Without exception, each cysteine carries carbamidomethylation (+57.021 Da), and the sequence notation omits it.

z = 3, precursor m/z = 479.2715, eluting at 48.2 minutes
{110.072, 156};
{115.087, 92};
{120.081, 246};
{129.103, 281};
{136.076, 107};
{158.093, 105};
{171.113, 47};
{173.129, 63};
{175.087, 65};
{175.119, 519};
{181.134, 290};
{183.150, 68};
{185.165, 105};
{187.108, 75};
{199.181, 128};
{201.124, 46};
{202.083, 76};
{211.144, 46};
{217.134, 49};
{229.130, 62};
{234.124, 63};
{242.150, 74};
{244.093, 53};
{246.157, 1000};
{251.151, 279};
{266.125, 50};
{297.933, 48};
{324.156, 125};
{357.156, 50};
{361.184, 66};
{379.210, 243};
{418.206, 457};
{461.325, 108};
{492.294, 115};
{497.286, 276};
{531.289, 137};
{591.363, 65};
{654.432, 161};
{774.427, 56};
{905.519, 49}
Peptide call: LHQLVSNLLGN[+0.9840]AR - 99%
Modifications: deamidation on N11 | Theoretical neutral mass: 1434.7943 Da | Precursor error: -1.1 ppm | Share of listed intensity explained: 60% | Cleavages seen: 9 of 12 | Measured neutral mass: 1434.793 Da | Stretches of unproven order: L1-H2, S6-L8
Fragment annotation: imm H (110.072) | y1-NH3 (158.093) | internal-LG (171.113) | y1 (175.119) | internal-VS (187.108) | internal-SN (202.083) | y2-NH3 (229.130) | internal-QL (242.150) | internal-GN[+0.9840]A (244.093) | y2 (246.157) | b2 (251.151) | internal-HQ (266.125) | y3 (361.184) | b3 (379.210) | y4 (418.206) | b4 (492.294) | y5 (531.289) | b5 (591.363) | b7-H2O (774.427) | b8 (905.519)

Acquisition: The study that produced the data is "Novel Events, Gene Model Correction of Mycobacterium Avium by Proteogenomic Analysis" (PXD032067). The analysed material came from Mycobacterium avium 104. Experimental condition: strain: 104 (cyan fluorescent protein plasmid); material: cells (cell pellet lysate); medium: 7H9 with albumin dextrose catalase, glycerol, Tween80, kanamycin; time: mid-log phase. Proteolysis was carried out with trypsin. Instrument of acquisition: Orbitrap Fusion.